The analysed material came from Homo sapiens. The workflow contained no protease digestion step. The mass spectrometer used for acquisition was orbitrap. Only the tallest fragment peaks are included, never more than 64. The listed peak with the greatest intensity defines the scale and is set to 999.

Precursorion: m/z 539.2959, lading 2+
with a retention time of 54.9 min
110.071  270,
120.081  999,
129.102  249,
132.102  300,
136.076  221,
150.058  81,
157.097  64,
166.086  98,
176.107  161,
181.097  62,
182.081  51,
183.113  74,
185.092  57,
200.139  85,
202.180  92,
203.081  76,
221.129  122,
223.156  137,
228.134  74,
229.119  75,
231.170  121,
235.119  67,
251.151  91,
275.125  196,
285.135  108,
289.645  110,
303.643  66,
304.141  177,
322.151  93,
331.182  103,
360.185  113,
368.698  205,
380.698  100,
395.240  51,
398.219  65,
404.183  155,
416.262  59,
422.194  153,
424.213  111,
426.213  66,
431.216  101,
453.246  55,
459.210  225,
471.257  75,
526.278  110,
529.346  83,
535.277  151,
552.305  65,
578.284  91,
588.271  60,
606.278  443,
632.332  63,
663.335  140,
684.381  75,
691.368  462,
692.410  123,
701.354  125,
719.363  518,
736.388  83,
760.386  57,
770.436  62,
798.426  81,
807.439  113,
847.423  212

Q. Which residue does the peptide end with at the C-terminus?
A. L/I, leucine or isoleucine.

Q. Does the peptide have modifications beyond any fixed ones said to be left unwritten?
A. No, none.

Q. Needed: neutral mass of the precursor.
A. 1076.577 Da, calculated as (m/z − 1.00728) × 2.

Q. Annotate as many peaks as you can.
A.
132.102 → y1 +L
231.170 → y2 +V
185.092 → b2 +SP
322.151 → b3 +H
459.210 → b4 +H
606.278 → b5 +F
303.643 → b5^2
719.363 → b6 +L
360.185 → b6^2
847.423 → b7 +Q
424.213 → b7^2
304.141 → b3-18
588.271 → b5-18
701.354 → b6-18
157.097 → a2
431.216 → a4
578.284 → a5
691.368 → a6
200.139 → int QV-28
228.134 → int QV
235.119 → int PH
275.125 → int HH
285.135 → int HF
398.219 → int HFL
422.194 → int HHF
526.278 → int HFLQ
535.277 → int HHFL
632.332 → int PHHFL
760.386 → int PHHFLQ
110.071 → imm H
120.081 → imm F

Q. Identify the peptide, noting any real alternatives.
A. SPHHFLQVL [0.99]